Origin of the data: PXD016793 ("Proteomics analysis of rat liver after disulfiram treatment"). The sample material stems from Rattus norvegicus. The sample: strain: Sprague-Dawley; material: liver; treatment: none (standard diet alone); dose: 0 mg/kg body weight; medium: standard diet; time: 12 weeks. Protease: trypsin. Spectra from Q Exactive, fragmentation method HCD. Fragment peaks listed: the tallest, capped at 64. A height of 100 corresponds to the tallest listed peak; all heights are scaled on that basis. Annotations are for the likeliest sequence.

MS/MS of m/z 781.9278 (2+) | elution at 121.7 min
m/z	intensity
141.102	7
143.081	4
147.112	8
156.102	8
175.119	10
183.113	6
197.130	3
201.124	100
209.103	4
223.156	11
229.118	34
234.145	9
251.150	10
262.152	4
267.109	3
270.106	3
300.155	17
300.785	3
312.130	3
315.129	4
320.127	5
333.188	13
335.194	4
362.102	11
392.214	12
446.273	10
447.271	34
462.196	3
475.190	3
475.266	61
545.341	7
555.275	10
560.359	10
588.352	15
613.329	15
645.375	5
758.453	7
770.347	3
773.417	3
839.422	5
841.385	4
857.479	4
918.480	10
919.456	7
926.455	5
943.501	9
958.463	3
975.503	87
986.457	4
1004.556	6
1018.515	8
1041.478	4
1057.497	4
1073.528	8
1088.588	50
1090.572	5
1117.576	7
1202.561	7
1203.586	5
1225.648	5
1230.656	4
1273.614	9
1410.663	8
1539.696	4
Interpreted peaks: y1 (175.119), y2 (262.152), y3 (333.188), y4 (446.273), y5 (545.341), y7 (758.453), y8 (918.480), y9 (975.503), y10 (1088.588), y11 (1225.648), y11++ (613.329), b4 (475.266), b5 (588.352), b6 (645.375), b9 (1018.515), b10 (1117.576), a2 (197.130), a4 (447.271), a5 (560.359), precursor-NH3++ (773.417), LH-CO internal (223.156), LH internal (251.150)
Possible identities: {"[Glu->pyro-Glu]-ELLHLGC[Carbamidomethyl]NVVIASR": 0.70}
Measured neutral mass: 1561.841 Da